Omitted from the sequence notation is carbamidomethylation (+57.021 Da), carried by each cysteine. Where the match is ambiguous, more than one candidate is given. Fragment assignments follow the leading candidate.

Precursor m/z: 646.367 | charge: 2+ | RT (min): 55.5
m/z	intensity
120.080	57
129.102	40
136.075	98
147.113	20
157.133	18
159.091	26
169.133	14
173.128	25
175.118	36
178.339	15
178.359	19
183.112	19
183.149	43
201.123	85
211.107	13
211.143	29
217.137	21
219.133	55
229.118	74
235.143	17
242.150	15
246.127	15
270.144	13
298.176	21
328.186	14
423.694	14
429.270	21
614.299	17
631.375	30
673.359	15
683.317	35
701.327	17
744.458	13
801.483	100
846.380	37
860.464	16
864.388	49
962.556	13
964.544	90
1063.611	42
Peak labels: 801.483 is y7 | 136.075 is immonium Y | 964.544 is y8 | 201.123 is a2 | 229.118 is b2 | 1063.611 is y9 | 175.118 is y1 | 631.375 is y5 | 328.186 is b3 | 744.458 is y6 | 211.107 is b2-H2O
Likeliest peptide: EVVYGLTEILR
Assignment confidence: 99%
Could also be: n/a
Mods: none
Formula: C59H98N14O18
Calculated mass: 1290.7184 Da
Measured neutral mass: 1290.719 Da

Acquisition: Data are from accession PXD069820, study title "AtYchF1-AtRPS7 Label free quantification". The analysed material came from Arabidopsis thaliana. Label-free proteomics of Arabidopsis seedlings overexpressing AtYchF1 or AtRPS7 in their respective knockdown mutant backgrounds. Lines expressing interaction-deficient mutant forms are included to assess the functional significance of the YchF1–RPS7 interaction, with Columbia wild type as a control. Total protein from 11-day-old whole seedlings, chloroform-methanol precipitation, urea lysis, DTT/iodoacetamide, overnight tryptic digestion, C18 desalting; label-free LC-MS/MS on an Orbitrap Fusion Lumos. The sample: material: whole seedlings; time: 11 days old. The proteins were cleaved with trypsin. Acquired on Orbitrap Fusion Lumos with HCD.